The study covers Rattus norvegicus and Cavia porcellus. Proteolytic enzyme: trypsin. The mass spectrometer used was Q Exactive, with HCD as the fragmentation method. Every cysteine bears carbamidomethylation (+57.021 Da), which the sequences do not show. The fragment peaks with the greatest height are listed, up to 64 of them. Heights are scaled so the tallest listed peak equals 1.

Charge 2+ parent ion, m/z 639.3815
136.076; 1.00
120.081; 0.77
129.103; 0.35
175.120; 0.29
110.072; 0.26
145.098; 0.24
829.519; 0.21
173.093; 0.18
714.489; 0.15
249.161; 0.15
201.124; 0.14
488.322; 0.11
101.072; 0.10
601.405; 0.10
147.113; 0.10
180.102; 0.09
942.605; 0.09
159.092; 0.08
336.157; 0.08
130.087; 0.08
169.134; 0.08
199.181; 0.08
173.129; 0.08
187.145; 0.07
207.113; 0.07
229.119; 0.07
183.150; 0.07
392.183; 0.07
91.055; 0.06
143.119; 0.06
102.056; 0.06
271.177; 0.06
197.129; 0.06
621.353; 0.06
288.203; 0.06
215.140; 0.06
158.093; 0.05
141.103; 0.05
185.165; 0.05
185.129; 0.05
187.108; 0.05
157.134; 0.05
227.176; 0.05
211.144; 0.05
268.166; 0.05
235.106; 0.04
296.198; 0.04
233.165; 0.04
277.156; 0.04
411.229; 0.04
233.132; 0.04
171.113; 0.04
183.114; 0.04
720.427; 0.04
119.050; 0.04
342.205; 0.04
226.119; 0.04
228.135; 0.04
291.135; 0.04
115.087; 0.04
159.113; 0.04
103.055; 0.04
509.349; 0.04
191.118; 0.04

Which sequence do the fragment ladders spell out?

Precursor (2+) at m/z 639.3815: neutral mass 1276.748 Da.

y series read C-terminus first; origin at water plus a proton (19.018):
y1 175.120: +156.102 = R
y2 288.203: +113.083 = L/I
y4 488.322: +200.119 = tentatively L/I + S, or T + V, order unknown
y5 601.405: +113.083 = L/I
y6 714.489: +113.084 = L/I
y7 829.519: +115.030 = D
y8 942.605: +113.086 = L/I
MH+ - last y ion: 335.15 = a gap, left open

b series, reading in from the N-terminus, initial value a proton (1.007):
b2 173.093: +172.086 = tentatively A + T, order unknown
b3 336.157: +163.064 = Y

The steps fix {172.086}YLDLL{200.119}LR, where a mass stands for residues that they leave open. I and L are not distinguished.

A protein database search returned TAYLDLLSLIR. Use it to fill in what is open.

172.086 = TA (calculated 172.085)
200.119 = SL (calculated 200.116)
The peptide's calculated mass is 1276.739 Da.

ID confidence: 99%
Assigned peaks:
mz,ion
136.076,immonium Y
145.098,a2
158.093,y1-NH3
173.093,b2
175.120,y1
271.177,y2-NH3
288.203,y2
336.157,b3
342.205,internal-LDL
392.183,internal-YLD
488.322,y4
601.405,y5
714.489,y6
829.519,y7
942.605,y8